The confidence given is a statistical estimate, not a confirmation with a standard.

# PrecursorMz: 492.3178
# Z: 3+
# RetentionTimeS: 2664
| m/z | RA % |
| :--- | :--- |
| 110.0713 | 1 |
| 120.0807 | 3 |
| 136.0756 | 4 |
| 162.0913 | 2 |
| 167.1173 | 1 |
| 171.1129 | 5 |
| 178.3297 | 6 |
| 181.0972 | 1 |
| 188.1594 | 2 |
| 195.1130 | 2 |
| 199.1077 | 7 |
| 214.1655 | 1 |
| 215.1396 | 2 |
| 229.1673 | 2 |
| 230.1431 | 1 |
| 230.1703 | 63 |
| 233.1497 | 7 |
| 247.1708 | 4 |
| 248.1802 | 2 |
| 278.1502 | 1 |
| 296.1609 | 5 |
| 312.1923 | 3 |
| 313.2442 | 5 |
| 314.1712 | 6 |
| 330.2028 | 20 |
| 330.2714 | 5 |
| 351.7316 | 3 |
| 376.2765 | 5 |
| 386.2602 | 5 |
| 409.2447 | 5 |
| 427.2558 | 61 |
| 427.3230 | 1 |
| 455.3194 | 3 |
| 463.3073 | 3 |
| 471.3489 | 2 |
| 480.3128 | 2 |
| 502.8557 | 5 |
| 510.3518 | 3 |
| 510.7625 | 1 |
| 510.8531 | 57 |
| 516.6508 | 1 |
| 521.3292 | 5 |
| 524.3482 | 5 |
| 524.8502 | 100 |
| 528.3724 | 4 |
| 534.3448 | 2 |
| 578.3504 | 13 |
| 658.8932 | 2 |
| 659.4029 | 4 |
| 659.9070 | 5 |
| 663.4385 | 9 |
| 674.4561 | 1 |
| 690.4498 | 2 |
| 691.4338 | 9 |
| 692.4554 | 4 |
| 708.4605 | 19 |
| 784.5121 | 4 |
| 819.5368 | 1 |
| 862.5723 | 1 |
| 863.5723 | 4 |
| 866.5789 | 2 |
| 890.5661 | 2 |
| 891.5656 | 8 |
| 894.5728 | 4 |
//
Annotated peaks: y2+ (233.1497) | y3+ (330.2028) | y4+ (427.2558) | y5+ (784.5121) | b2+ (521.3292) | b3+ (578.3504) | b4+ (691.4338) | b5++ (524.8502) | y2-H2O+ (215.1396) | y3-H2O+ (312.1923) | y4-H2O+ (409.2447) | a1+ (330.2714) | a4+ (663.4385) | internal-PP-CO (167.1173) | internal-GL (171.1129) | internal-PT-H2O (181.0972) | internal-PP (195.1130) | internal-PT (199.1077) | internal-PPT-H2O (278.1502) | internal-PPT (296.1609) | internal-K[TMT6plex]P-CO (427.3230) | internal-K[TMT6plex]P (455.3194) | internal-LK[TMT6plex] (471.3489) | internal-GLK[TMT6plex] (528.3724) | imm. Y (136.0756) | cleaved tag (230.1703)
First choice: K[TMT6plex]YGLK[TMT6plex]PPTL
Confidence: likely, 75%
Alternatives: [TMT6plex]-KYGLK[TMT6plex]PPTL [unlikely, 20%]
The peaks do not settle the modification site.
Protein: Mitochondrial import receptor subunit TOM70 (TOMM70, O94826)
Residues: 600-608
Protein's organism: Homo sapiens
Measured neutral mass: 1473.932 Da

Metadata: Species of origin: Homo sapiens. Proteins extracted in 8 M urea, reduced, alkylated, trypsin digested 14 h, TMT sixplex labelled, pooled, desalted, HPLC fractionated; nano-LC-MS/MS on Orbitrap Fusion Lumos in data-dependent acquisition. The sample: material: cultured cells. Cleavage enzyme: trypsin. Data were collected with HCD fragmentation on Orbitrap Fusion Lumos.